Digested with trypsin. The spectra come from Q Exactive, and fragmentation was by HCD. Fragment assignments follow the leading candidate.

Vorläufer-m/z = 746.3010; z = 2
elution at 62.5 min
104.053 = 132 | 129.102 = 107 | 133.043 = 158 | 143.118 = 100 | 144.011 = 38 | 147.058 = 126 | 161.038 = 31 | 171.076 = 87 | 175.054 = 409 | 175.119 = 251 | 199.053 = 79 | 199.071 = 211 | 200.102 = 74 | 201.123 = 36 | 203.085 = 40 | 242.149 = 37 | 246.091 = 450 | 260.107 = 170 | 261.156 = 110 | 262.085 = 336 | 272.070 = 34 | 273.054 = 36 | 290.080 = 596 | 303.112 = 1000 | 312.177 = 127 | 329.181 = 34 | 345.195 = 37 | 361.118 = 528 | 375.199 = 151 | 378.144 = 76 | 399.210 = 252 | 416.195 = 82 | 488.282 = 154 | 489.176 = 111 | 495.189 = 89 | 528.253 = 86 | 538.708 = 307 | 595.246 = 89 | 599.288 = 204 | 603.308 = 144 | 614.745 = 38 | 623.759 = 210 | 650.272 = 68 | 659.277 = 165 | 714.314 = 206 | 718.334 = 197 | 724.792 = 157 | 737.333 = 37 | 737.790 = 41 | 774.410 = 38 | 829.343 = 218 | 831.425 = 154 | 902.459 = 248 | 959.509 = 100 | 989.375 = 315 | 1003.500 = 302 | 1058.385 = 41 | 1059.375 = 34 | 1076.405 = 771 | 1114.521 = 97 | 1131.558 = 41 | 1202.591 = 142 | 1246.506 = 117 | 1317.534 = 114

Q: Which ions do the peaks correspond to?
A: 175.119 (y1) | 312.177 (y2) | 399.210 (y3) | 528.253 (y4) | 599.288 (y5) | 714.314 (y6) | 829.343 (y7) | 989.375 (y8) | 495.189 (y8++) | 1076.405 (y9) | 538.708 (y9++) | 595.246 (y10++) | 1246.506 (y11) | 623.759 (y11++) | 659.277 (y12++) | 175.054 (b1) | 246.091 (b2) | 303.112 (b3) | 416.195 (b4) | 1058.385 (y9-H2O) | 1059.375 (y9-NH3) | 650.272 (y12-H2O++) | 147.058 (a1) | 737.790 (p-NH3++) | 201.123 (internal LS) | 242.149 (internal AGL) | 329.181 (internal AGLS) | 104.053 (Imm-M) | 133.043 (Imm-C(cam))

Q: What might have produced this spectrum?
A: [+43.0058]-MAGLSC[+57.0215]DDAESHR
Confidence: 0.90
Alternative assignments: nothing close

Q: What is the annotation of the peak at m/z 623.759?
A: It is y11++ at m/z 623.759: the last 11 residues (GLSCDDAESHR), charge 2+.

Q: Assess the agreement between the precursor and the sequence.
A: The error is -0.3 ppm, given a calculated m/z of 746.3012.